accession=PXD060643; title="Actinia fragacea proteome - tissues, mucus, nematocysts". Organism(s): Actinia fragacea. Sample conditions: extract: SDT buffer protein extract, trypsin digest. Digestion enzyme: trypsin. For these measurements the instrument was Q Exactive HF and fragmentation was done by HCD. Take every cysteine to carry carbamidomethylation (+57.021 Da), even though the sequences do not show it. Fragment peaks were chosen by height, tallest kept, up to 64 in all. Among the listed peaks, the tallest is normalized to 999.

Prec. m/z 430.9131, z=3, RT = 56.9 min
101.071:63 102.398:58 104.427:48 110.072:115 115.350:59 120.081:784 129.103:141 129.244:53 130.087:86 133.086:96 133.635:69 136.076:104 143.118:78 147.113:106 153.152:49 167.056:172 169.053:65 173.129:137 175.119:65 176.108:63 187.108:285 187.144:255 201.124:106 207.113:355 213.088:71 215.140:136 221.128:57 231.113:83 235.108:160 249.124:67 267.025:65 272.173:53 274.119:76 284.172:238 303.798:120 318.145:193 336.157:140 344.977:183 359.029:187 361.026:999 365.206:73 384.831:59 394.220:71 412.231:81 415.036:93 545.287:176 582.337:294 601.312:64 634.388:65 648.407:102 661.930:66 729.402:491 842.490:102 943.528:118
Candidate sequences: {"LSFTIFGIQHK": "almost certain, 99%"}
Mods: none
Molecular formula: C62H95N15O15
Monoisotopic mass: 1289.7132 Da
Precursor error: +3.3 ppm
Share of listed intensity explained: 40%
Backbone bonds with an ion: 7 of 10
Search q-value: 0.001
Protein match: Hemicentin-1-like (LOC116305919, A0A6P8IWL0)
Precursor neutral mass: 1289.717 Da
Cleavage: one end was not made by the enzyme
Order not fixed by the main ion series: L1-S2, F3-T4, G7-I8
Assignments: 101.071 -> immonium Q; 110.072 -> immonium H; 120.081 -> immonium F; 129.103 -> y_1-H2O; 130.087 -> y_1-NH3; 147.113 -> y_1; 173.129 -> a_2; 201.124 -> b_2; 284.172 -> y_2; 318.145 -> int(SFT-H2O); 336.157 -> int(SFT); 365.206 -> y_6²⁺; 394.220 -> y_3-H2O; 412.231 -> y_3; 582.337 -> y_5; 729.402 -> y_6; 842.490 -> y_7